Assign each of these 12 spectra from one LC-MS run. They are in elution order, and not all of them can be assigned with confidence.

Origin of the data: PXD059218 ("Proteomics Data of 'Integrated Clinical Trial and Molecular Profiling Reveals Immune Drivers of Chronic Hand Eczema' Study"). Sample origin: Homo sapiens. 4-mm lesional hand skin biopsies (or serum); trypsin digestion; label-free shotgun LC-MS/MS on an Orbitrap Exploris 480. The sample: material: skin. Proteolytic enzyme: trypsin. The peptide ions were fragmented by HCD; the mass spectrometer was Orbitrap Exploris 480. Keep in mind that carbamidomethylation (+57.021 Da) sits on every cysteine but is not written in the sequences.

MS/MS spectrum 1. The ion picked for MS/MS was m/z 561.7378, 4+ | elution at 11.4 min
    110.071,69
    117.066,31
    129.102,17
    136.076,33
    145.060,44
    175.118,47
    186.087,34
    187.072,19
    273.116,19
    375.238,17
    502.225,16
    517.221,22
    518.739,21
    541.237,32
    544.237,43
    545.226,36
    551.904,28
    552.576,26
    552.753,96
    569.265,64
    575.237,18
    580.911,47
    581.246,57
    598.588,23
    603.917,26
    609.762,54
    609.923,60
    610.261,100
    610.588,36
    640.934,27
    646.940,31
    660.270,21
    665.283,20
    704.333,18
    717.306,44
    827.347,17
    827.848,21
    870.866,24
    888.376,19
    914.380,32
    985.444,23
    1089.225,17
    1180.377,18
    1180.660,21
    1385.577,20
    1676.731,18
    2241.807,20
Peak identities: 175.118 [y1], 569.265 [y5], 541.237 [y11²⁺], 609.762 [y12²⁺], 717.306 [y14²⁺], 827.347 [y16²⁺], 551.904 [y16³⁺], 870.866 [y17²⁺], 580.911 [y17³⁺], 914.380 [y18²⁺], 609.923 [y18³⁺], 145.060 [b2], 665.283 [y13-NH3²⁺], 117.066 [a2], 186.087 [internal-GQ], 273.116 [internal-SGQ], 110.071 [Imm-H], 136.076 [Imm-Y], 581.246 [y17³⁺+i], 610.261 [y18³⁺+i], 827.848 [y16²⁺+i]
Assignment: SGSGQSSGYSQHGSGSSHSSGYR
Estimated confidence: probable, 90%

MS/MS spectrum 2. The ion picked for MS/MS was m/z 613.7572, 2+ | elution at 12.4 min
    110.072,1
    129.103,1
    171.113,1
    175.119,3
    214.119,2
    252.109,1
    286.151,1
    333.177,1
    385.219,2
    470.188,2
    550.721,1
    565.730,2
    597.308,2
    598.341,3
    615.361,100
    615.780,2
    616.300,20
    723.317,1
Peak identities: 175.119 [y1], 171.113 [b2]
Assignment: LGSSCSGSGDSGR
Estimated confidence: possible, 60%

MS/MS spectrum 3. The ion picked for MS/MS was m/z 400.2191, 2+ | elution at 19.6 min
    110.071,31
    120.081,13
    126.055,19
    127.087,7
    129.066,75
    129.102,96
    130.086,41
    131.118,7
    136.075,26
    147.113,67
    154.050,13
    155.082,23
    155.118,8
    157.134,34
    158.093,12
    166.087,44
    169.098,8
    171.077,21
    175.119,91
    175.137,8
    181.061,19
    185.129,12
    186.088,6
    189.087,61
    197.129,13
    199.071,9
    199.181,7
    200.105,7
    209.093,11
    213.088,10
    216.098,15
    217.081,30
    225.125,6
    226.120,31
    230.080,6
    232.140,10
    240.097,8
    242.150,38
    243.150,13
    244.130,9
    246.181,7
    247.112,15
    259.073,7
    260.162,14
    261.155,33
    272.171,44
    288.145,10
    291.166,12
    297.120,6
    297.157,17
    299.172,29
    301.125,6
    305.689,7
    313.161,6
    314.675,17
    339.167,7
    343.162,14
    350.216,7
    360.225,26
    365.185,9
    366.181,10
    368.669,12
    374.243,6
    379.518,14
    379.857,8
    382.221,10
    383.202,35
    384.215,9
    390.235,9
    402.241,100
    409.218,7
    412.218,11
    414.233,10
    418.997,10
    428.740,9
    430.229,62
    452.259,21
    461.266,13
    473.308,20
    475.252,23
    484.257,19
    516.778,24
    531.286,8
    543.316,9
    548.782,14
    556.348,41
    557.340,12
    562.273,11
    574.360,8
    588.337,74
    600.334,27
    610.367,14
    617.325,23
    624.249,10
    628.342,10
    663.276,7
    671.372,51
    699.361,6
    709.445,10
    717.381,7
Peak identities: 147.113 [y1], 374.243 [y3], 600.334 [y5], 671.372 [y6], 200.105 [b2], 129.102 [y1-H2O], 130.086 [y1-NH3]
Assignment: QAEPVQK
Estimated confidence: unlikely, 35%

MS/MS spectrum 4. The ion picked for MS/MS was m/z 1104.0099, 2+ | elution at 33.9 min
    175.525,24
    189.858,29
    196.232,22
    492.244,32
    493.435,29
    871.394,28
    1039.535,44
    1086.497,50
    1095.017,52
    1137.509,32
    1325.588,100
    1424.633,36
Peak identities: 871.394 [y8], 1137.509 [y10], 1325.588 [y12], 1424.633 [y13], 492.244 [b5], 1095.017 [parent-H2O²⁺]
Assignment: SGSFIYQVSTHEQSESAHGR
Estimated confidence: possible, 45%
Lower-ranked matches: SGSFLYQVSTHEQSESAHGR (possible, 45%)
The sequence fits with Ile and with Leu.

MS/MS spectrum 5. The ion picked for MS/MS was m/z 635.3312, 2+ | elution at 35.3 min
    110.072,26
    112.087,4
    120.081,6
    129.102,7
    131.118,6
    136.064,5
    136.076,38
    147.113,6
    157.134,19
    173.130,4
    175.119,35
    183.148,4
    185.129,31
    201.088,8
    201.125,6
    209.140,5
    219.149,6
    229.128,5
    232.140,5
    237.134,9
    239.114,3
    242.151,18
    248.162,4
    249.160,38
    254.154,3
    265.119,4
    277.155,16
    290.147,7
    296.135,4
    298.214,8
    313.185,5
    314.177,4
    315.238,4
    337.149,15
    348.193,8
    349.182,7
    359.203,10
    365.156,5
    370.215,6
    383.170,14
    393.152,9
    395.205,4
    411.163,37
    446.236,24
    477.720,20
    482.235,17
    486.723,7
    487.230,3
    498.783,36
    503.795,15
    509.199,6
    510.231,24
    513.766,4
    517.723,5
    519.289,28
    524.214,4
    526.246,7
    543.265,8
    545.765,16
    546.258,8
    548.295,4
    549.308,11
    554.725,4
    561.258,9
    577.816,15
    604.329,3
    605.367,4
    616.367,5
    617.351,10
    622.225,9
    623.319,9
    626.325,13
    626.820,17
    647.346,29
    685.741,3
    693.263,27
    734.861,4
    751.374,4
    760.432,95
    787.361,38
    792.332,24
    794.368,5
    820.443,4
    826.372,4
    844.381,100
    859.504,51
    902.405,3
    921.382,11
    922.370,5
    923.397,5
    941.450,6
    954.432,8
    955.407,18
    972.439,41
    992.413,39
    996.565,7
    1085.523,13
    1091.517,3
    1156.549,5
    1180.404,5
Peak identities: 175.119 [y1], 349.182 [y3], 519.289 [y5], 647.346 [y6], 760.432 [y7], 859.504 [y8], 996.565 [y9], 498.783 [y9²⁺], 549.308 [y10²⁺], 577.816 [y11²⁺], 411.163 [b4], 510.231 [b5], 623.319 [b6], 751.374 [b7], 393.152 [b4-H2O], 383.170 [a4], 482.235 [a5], 626.325 [parent-H2O²⁺], 626.820 [parent-NH3²⁺], 296.135 [internal-GTH], 395.205 [internal-GTHV], 110.072 [Imm-H], 112.087 [Imm-R-NH3]
Assignment: DGTHVLQGLSSR
Estimated confidence: confident, 99%

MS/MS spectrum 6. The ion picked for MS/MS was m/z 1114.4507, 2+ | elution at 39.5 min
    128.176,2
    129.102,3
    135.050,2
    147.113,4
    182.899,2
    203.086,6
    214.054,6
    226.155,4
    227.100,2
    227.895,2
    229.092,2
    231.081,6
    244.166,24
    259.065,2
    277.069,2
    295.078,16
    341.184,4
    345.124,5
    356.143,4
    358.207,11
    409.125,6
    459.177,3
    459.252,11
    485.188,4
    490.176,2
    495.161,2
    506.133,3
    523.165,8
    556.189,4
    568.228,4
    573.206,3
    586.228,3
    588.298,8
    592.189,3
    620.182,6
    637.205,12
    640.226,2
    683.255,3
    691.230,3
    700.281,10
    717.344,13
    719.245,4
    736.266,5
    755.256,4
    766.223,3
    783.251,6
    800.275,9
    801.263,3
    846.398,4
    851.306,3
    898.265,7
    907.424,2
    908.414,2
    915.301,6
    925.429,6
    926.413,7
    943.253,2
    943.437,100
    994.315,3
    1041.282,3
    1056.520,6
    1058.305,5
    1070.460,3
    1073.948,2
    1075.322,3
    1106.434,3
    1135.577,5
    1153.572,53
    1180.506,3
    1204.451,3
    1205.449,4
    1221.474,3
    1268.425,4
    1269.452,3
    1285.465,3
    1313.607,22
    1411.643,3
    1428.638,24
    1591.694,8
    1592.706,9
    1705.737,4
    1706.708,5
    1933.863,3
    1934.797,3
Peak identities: 147.113 [y1], 244.166 [y2], 358.207 [y3], 459.252 [y4], 588.298 [y5], 717.344 [y6], 943.437 [y8], 1056.520 [y9], 1153.572 [y10], 1313.607 [y11], 1428.638 [y12], 1591.694 [y13], 1705.737 [y14], 295.078 [b2], 409.125 [b3], 523.165 [b4], 637.205 [b5], 800.275 [b6], 915.301 [b7], 1075.322 [b8], 1285.465 [b10], 129.102 [y1-H2O], 226.155 [y2-H2O], 341.184 [y3-NH3], 925.429 [y8-H2O], 926.413 [y8-NH3], 1135.577 [y10-H2O], 231.081 [b2-CH4SO], 277.069 [b2-H2O], 345.124 [b3-CH4SO], 506.133 [b4-NH3], 573.206 [b5-CH4SO], 620.182 [b5-NH3], 783.251 [b6-NH3], 898.265 [b7-NH3], 1058.305 [b8-NH3], 1221.474 [b10-CH4SO], 1268.425 [b10-NH3], 229.092 [internal-NN], 356.143 [internal-PEE], 485.188 [internal-PEEE], 700.281 [internal-PEEETN], 1592.706 [y13+i]
Assignment: M(ox)M(ox)NNNYDCPLPEEETNPK
Estimated confidence: confident, 99%

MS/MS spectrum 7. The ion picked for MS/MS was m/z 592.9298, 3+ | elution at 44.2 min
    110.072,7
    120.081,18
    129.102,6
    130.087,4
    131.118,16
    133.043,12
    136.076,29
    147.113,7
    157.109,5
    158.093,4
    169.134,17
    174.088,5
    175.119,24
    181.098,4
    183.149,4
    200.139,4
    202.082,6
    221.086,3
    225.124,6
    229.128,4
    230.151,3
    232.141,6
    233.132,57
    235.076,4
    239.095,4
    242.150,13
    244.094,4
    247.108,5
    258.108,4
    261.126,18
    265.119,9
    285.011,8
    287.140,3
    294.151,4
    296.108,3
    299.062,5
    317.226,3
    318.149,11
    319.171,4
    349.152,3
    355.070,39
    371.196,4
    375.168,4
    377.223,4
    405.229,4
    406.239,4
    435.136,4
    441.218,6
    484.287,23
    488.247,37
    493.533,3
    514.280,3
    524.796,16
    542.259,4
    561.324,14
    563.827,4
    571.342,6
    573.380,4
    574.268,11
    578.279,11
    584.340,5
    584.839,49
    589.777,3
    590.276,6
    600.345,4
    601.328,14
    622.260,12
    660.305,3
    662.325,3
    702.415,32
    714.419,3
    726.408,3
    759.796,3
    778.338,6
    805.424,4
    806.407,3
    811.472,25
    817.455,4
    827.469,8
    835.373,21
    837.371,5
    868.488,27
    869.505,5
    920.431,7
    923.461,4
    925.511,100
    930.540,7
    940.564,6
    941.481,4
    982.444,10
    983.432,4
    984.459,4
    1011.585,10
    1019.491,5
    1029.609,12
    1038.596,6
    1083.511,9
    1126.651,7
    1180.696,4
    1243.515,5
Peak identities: 147.113 [y1], 294.151 [y2], 441.218 [y3], 578.279 [y4], 920.431 [y7], 1083.511 [y8], 542.259 [y8²⁺], 1243.515 [y9], 622.260 [y9²⁺], 242.150 [b2], 371.196 [b3], 129.102 [y1-H2O], 130.087 [y1-NH3], 230.151 [y2-CH4SO], 377.223 [y3-CH4SO], 514.280 [y4-CH4SO], 1019.491 [y8-CH4SO], 759.796 [y11-NH3²⁺], 225.124 [b2-NH3], 110.072 [Imm-H], 120.081 [Imm-F], 133.043 [Imm-C(cam)], 136.076 [Imm-Y]
Assignment: IQEYCYDNIHFM(ox)K
Estimated confidence: probable, 90%
Probably co-isolated: RVLDELTLAR, charge 2, m/z 593.35; its peaks: 175.119 [y1], 484.287 [b4], 702.415 [y6], 827.469 [b7], 1011.585 [b9]

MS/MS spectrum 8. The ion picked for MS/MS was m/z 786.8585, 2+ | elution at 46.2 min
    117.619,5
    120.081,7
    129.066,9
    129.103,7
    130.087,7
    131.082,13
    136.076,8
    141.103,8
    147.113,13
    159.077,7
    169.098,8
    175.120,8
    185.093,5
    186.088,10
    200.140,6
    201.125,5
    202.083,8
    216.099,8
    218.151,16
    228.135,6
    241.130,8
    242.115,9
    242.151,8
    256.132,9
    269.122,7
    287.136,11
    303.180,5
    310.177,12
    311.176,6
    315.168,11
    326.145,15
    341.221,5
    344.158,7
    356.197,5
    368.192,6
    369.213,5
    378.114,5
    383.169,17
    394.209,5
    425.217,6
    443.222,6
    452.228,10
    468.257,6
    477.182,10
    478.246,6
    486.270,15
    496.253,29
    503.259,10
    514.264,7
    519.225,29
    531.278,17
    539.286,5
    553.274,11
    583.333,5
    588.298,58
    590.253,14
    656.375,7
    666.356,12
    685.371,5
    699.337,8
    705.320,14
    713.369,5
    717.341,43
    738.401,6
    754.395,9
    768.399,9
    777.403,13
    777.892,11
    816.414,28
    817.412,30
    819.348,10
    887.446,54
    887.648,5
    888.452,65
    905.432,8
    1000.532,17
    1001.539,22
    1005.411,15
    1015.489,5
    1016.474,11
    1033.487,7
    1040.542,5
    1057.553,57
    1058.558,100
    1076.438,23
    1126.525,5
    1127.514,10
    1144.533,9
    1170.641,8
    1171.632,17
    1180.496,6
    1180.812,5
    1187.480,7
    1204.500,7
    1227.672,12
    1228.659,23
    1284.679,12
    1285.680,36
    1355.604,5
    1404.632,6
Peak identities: 147.113 [y1], 519.225 [y4], 590.253 [y5], 1005.411 [y8], 1076.438 [y9], 1204.500 [y10], 1404.632 [y12], 169.098 [b2], 256.132 [b3], 369.213 [b4], 754.395 [b7], 129.103 [y1-H2O], 130.087 [y1-NH3], 1187.480 [y10-NH3], 141.103 [a2], 228.135 [a3], 341.221 [a4]
Assignment: APSLQAWNDAPCDK
Estimated confidence: probable, 90%
Probably co-isolated: GAGTGGLGLAVEGPSEAK, charge 2, m/z 785.91; its peaks: 129.066 [b2], 186.088 [b3], 218.151 [y2], 287.136 [b4], 344.158 [b5], 514.264 [b7], 531.278 [y5], 588.298 [y6], 717.341 [y7], 816.414 [y8], 887.446 [y9], 1000.532 [y10], 1040.542 [b13], 1057.553 [y11], 1170.641 [y12], 1284.679 [y14]

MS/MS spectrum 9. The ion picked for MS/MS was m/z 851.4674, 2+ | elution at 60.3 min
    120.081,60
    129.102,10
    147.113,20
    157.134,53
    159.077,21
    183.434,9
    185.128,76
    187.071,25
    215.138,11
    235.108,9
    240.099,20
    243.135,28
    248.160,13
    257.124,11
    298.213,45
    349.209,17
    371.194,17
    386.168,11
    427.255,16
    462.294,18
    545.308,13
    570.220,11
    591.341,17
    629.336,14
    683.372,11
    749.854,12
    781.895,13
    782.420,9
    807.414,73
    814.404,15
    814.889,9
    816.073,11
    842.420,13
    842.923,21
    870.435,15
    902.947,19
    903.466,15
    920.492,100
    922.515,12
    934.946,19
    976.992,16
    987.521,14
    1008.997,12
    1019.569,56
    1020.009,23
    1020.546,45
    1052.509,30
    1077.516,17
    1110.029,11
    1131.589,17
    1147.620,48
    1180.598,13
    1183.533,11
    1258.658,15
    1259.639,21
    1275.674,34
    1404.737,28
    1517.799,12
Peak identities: 147.113 [y1], 248.160 [y2], 349.209 [y3], 462.294 [y4], 591.341 [y5], 807.414 [y7], 920.492 [y8], 1019.569 [y9], 1147.620 [y10], 1275.674 [y11], 1404.737 [y12], 1517.799 [y13], 185.128 [b2], 298.213 [b3], 427.255 [b4], 683.372 [b6], 129.102 [y1-H2O], 903.466 [y8-NH3], 1258.658 [y11-NH3], 629.336 [y11-H2O²⁺], 157.134 [a2], 215.138 [internal-LT], 243.135 [internal-LE], 257.124 [internal-QQ], 371.194 [internal-LEQ], 386.168 [internal-EQQ]
Assignment: AILEQQVLSEELTTK
Estimated confidence: confident, 99%

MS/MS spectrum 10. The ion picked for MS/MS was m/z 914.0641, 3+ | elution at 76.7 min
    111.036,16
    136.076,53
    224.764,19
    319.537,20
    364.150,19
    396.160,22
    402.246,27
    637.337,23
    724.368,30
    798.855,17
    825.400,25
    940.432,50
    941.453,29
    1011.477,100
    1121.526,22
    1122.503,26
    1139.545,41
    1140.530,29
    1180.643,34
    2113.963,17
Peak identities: 637.337 [y5], 724.368 [y6], 825.400 [y7], 940.432 [y8], 1011.477 [y9], 1139.545 [y10], 364.150 [b3], 1121.526 [y10-H2O], 1122.503 [y10-NH3], 136.076 [Imm-Y]
Assignment: AYEEDYGSSLEEDIQADTSGYLER
Estimated confidence: probable, 90%

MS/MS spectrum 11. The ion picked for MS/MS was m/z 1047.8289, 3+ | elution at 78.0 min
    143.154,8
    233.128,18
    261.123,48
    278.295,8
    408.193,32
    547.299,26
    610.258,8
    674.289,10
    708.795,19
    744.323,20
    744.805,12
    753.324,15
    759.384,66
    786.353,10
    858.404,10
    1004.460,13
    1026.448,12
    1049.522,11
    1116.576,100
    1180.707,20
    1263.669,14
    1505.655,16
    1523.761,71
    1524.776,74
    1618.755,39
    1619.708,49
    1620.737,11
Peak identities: 547.299 [y4], 759.384 [y6], 1116.576 [y9], 1263.669 [y10], 1523.761 [y12], 610.258 [b11²⁺], 674.289 [b12²⁺], 1505.655 [b14], 753.324 [b14²⁺], 1618.755 [b15], 858.404 [b16²⁺], 708.795 [b13-H2O²⁺], 744.323 [b14-H2O²⁺], 744.805 [b14-NH3²⁺], 1004.460 [b18-H2O²⁺], 233.128 [internal-PY-CO], 261.123 [internal-PY], 408.193 [internal-PYF], 1524.776 [y12+i]
Assignment: NSCISGERGEEQSAIPYFPFIPDQPFR
Estimated confidence: probable, 90%

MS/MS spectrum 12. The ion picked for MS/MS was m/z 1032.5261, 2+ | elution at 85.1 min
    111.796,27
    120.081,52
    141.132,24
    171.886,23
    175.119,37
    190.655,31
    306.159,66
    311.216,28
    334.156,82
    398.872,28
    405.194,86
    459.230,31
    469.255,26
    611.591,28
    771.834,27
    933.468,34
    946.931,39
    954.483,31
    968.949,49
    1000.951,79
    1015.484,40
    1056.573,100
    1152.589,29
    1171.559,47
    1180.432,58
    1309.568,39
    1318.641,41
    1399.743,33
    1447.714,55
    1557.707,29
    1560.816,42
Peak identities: 1056.573 [y10], 1447.714 [y13], 334.156 [b2], 405.194 [b3], 306.159 [a2], 120.081 [Imm-F]
Assignment: WFAVLEFDPESNINGVVK
Estimated confidence: probable, 90%